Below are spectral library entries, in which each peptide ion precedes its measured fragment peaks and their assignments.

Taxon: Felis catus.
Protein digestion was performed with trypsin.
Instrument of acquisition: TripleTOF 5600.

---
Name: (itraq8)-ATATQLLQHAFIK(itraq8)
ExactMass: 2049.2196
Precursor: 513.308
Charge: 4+
mz: [110.071, 139.086, 143.106, 145.099, 145.112, 147.112, 155.084, 181.110, 188.151, 199.180, 201.183, 203.182, 205.191, 209.104, 212.102, 214.158, 219.192, 220.121, 221.103, 221.195, 223.205, 230.115, 248.112, 249.097, 256.129, 266.122, 304.222, 305.209, 305.214, 320.136, 338.156, 343.193, 348.249, 355.233, 356.176, 365.151, 376.248, 379.208, 433.242, 433.276, 451.303, 451.319, 451.339, 459.283, 467.208, 477.280, 477.302, 530.320, 548.321, 548.342, 563.327, 564.397, 631.375, 648.381, 666.394, 674.375, 710.404, 711.476, 723.410, 759.405, 777.428, 782.501, 919.541, 919.581]
intensity: [509, 88, 135, 100, 106, 82, 95, 125, 82, 88, 391, 158, 237, 220, 94, 137, 256, 106, 230, 119, 106, 224, 82, 172, 94, 128, 88, 259, 273, 178, 117, 100, 94, 82, 82, 125, 1000, 133, 82, 94, 295, 338, 88, 497, 123, 201, 273, 113, 230, 277, 117, 268, 146, 140, 91, 111, 94, 278, 78, 88, 100, 254, 88, 117]
ann: ["Imm-H", null, null, null, null, null, null, null, null, null, null, null, null, null, null, null, null, null, null, null, null, null, null, null, null, null, null, null, "whole tag", null, null, null, "a1", "internal-QLL", null, null, "b1", "internal-LQH", null, null, null, "y1", null, "b2-H2O", null, null, "b2", "b3-H2O", null, "b3", null, "y2", "b4-H2O", null, null, null, null, "y3", null, null, "b5", "y4", null, "y5"]
Est. probability: 99%

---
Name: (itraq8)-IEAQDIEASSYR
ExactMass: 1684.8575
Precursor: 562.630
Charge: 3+
mz: [112.112, 136.076, 139.088, 143.106, 145.103, 149.116, 153.106, 155.081, 158.089, 159.075, 160.088, 175.117, 183.077, 183.149, 184.147, 201.124, 201.184, 203.185, 205.191, 211.146, 218.177, 219.195, 223.107, 223.202, 227.071, 243.144, 244.092, 300.125, 305.209, 313.188, 321.159, 323.175, 338.179, 368.224, 371.173, 396.230, 418.287, 418.301, 425.226, 434.261, 451.319, 452.308, 510.261, 512.239, 519.347, 547.337, 547.370, 564.402, 583.271, 583.289, 592.309, 604.366, 618.378, 663.486, 694.358, 712.302, 712.336, 731.359, 844.440, 861.434, 861.468, 862.453, 940.448, 941.429]
intensity: [210, 762, 276, 323, 446, 199, 277, 198, 425, 223, 210, 514, 187, 738, 223, 335, 689, 285, 311, 498, 413, 363, 210, 251, 173, 210, 173, 235, 464, 263, 199, 187, 175, 226, 189, 334, 473, 811, 214, 260, 1000, 188, 484, 212, 277, 911, 189, 488, 249, 540, 177, 177, 338, 202, 186, 210, 661, 189, 220, 224, 300, 421, 210, 177]
ann: [null, "Imm-Y", null, null, null, null, null, null, null, null, null, "y1", null, null, null, null, null, null, null, null, null, null, null, null, null, null, null, null, null, null, "y2-NH3", null, "y2", null, null, null, null, "b1", null, null, null, null, null, "y4", "a2", "b2", null, null, null, "y5", null, null, "b3", null, null, null, "y6", null, "b5-NH3", null, "b5", null, "y8", null]
Est. probability: 99%

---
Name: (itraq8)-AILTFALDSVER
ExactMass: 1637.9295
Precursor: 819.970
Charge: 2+
mz: [143.101, 145.105, 147.107, 159.098, 175.119, 201.183, 203.178, 205.194, 219.195, 223.202, 276.170, 305.205, 376.248, 404.283, 418.294, 418.310, 461.334, 489.329, 490.264, 531.369, 550.315, 602.398, 602.420, 605.292, 718.363, 789.399, 850.524, 850.551, 921.572, 936.471, 936.510, 961.572, 1037.488, 1037.523, 1037.574, 1132.591, 1149.691, 1150.568, 1150.606, 1150.653, 1151.592, 1151.624, 1221.536, 1221.588, 1234.668, 1263.650, 1263.683, 1263.725, 1334.630, 1334.705, 1334.730, 1334.761, 1334.796, 1420.754, 1420.797, 1464.777, 1490.808, 1490.879, 1493.852, 1494.775, 1495.872, 1496.821, 1620.881, 1638.830]
intensity: [110, 164, 90, 96, 367, 220, 84, 138, 201, 89, 103, 96, 802, 116, 117, 97, 150, 375, 686, 86, 89, 91, 179, 132, 87, 257, 95, 82, 123, 179, 103, 173, 80, 432, 103, 117, 171, 111, 443, 90, 82, 98, 184, 82, 134, 103, 456, 282, 264, 1000, 905, 428, 367, 116, 171, 79, 144, 89, 222, 110, 123, 89, 89, 595]
ann: [null, null, null, null, "y1", null, null, null, null, null, null, null, "b1", null, null, null, "a2", "b2", "y4", null, null, null, "b3", "y5", "y6", "y7", "b5", null, "b6", "y8", null, null, null, "y9", null, "y10-H2O", "b8", null, "y10", null, null, null, null, null, null, null, "y11", null, null, null, null, null, null, null, null, null, null, null, null, null, null, null, null, null]
Est. probability: 99%

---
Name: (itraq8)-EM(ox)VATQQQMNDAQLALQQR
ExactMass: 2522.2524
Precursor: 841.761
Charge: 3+
mz: [101.073, 158.093, 175.116, 203.181, 212.103, 230.078, 230.113, 239.113, 240.095, 257.124, 269.125, 286.154, 303.183, 414.207, 429.191, 431.237, 434.241, 434.255, 472.145, 517.281, 517.299, 544.323, 581.287, 581.310, 615.358, 652.361, 680.347, 680.374, 687.393, 728.436, 728.473, 751.362, 751.398, 770.412, 788.426, 808.419, 834.424, 839.495, 852.418, 852.436, 852.449, 852.479, 856.501, 916.514, 927.511, 927.539, 927.570, 962.487, 980.495, 980.547, 1042.586, 1108.550, 1108.596, 1156.583, 1156.616, 1156.633, 1156.657, 1236.638, 1287.617, 1287.678, 1288.649, 1398.683, 1415.748, 1681.917]
intensity: [104, 97, 258, 97, 104, 112, 139, 207, 300, 209, 99, 160, 194, 132, 111, 373, 241, 590, 130, 242, 111, 376, 634, 126, 1000, 236, 390, 238, 298, 467, 238, 118, 790, 127, 112, 123, 117, 111, 250, 137, 104, 124, 340, 133, 180, 565, 140, 177, 397, 117, 138, 173, 247, 320, 278, 250, 208, 213, 179, 249, 140, 111, 138, 112]
ann: ["Imm-Q", "y1-NH3", "y1", null, "internal-TQ-H2O", "internal-ND", "internal-TQ", null, null, "internal-QQ", null, "y2-NH3", "y2", "y3-NH3", null, "y3", null, "b1", null, null, null, "y4", "b2", null, "y5", "a3", "b3", null, null, "y6", null, null, "b4", null, null, null, "b5-H2O", null, null, null, "b5", null, "y7", null, null, "y8", null, "b6-H2O", "b6", null, null, "b7", null, null, "y10", null, null, "b8", null, null, null, "y12-NH3", null, null]
Est. probability: 99%

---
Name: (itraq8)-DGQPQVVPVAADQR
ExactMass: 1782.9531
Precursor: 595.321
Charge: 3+
mz: [136.075, 149.115, 158.086, 160.086, 162.094, 163.097, 169.136, 175.114, 197.130, 226.120, 232.136, 289.166, 303.180, 304.166, 305.216, 339.190, 357.078, 374.258, 401.182, 419.259, 420.221, 420.243, 477.264, 493.287, 494.288, 560.274, 561.301, 577.321, 585.336, 587.320, 603.344, 605.295, 605.320, 605.343, 659.362, 720.430, 756.380, 756.425, 757.404, 802.428, 813.475, 830.401, 830.442, 831.425, 855.484, 929.507, 954.528, 956.484, 1028.603]
intensity: [368, 167, 368, 331, 294, 404, 368, 204, 184, 702, 157, 158, 809, 120, 147, 124, 147, 148, 130, 157, 147, 451, 489, 121, 378, 221, 120, 268, 157, 204, 368, 599, 996, 1000, 184, 120, 588, 739, 257, 110, 110, 147, 441, 184, 518, 194, 112, 157, 110]
ann: [null, null, null, null, null, null, null, null, null, null, null, null, "y2", null, "whole tag", null, null, null, "y3-NH3", null, null, "b1", "b2", null, null, "y5", null, "a3", null, "b3-H2O", null, null, "b3", null, "y6", null, null, null, null, null, null, null, "b5", null, "y8", "b6", "y9", null, null]
Est. probability: 99%

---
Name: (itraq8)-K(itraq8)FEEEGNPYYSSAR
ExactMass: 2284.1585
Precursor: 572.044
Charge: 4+
mz: [136.076, 139.085, 141.097, 143.111, 145.098, 158.092, 160.088, 162.093, 171.077, 175.116, 188.110, 201.183, 203.182, 205.189, 219.195, 221.193, 223.202, 229.131, 233.130, 261.127, 268.129, 304.231, 305.207, 305.213, 333.188, 341.116, 349.246, 362.237, 420.223, 451.303, 451.320, 507.301, 562.347, 565.263, 566.257, 583.279, 583.301, 648.331, 656.355, 709.419, 721.856, 729.312, 737.499, 737.511, 746.334, 746.366, 747.393, 843.404, 843.409, 843.453, 856.579, 884.557, 1013.628, 1114.665, 1139.557, 1142.689, 1243.697, 1271.728, 1328.704, 1328.765, 1397.762, 1414.755, 1425.734, 1442.770]
intensity: [360, 93, 68, 112, 68, 167, 69, 74, 104, 183, 63, 212, 174, 137, 185, 92, 117, 123, 298, 80, 80, 68, 117, 68, 136, 79, 72, 69, 471, 105, 105, 81, 94, 86, 154, 1000, 218, 75, 78, 80, 117, 65, 185, 69, 381, 179, 68, 68, 297, 80, 92, 141, 193, 77, 92, 179, 100, 139, 179, 102, 184, 130, 105, 485]
ann: ["Imm-Y", null, null, null, null, "y1-NH3", null, null, null, "y1", null, null, null, null, null, null, null, "y2-NH3", null, null, null, null, null, "whole tag", "y3", null, null, null, "y4", null, null, null, null, "y5-H2O", "y5-NH3", "y5", null, null, "b6-NH3++", null, null, "y6-NH3", null, "b1", "y6", null, null, "y7", null, null, "a2", null, "b3", "a4", null, "b4", null, "b5", "b6", null, null, null, "b7-NH3", "b7"]
Est. probability: 99%